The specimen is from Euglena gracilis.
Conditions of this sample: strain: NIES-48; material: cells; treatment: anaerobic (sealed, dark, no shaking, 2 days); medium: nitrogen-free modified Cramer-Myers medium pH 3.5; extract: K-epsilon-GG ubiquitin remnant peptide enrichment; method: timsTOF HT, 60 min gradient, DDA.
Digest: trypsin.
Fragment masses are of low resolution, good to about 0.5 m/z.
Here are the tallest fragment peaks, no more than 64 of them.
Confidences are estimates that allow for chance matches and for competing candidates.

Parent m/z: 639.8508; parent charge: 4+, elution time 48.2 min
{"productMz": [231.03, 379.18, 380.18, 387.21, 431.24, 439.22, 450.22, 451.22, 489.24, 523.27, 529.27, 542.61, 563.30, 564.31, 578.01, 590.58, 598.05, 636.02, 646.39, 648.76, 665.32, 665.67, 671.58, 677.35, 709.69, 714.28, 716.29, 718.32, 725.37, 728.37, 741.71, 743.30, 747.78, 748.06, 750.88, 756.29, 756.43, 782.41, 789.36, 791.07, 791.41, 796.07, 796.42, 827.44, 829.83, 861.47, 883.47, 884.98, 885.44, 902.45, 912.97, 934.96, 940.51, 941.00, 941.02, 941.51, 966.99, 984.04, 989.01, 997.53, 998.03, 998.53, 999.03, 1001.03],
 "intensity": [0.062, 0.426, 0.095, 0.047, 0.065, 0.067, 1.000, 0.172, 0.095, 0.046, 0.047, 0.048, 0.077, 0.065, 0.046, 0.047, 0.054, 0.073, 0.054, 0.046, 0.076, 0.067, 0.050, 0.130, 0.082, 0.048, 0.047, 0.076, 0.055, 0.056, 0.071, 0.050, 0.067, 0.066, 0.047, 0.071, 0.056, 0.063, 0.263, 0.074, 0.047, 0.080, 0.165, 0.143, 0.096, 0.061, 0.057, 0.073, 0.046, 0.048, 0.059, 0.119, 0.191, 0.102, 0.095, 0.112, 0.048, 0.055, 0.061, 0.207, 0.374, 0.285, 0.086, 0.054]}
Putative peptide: GLFIIDKESVIQHATINNLAFGR
Confidence: 99%
Lower-ranked matches: -
Mods: none; Molecular formula: C116H186N32O33; Calculated monoisotopic mass: 2555.3860 Da; Error: -4.7 ppm; Bonds covered: 9 of 22; Source protein: thioredoxin-dependent peroxiredoxin (prx2, W8VVL3); Stretches of unproven order: G1-L2, F3-I4, I5-K7, E8-T15, F21-R23
Ions assigned: {"379.18": "y3", "380.18": "y3 M+1", "431.24": "b4", "450.22": "y4", "451.22": "y4 M+1", "563.30": "y5", "677.35": "y6", "709.69": "y19+++", "791.41": "y7", "796.42": "y21+++", "827.44": "b15++", "883.47": "b16++", "885.44": "y16++", "940.51": "b17++ or y17-H2O++", "998.03": "b18++"}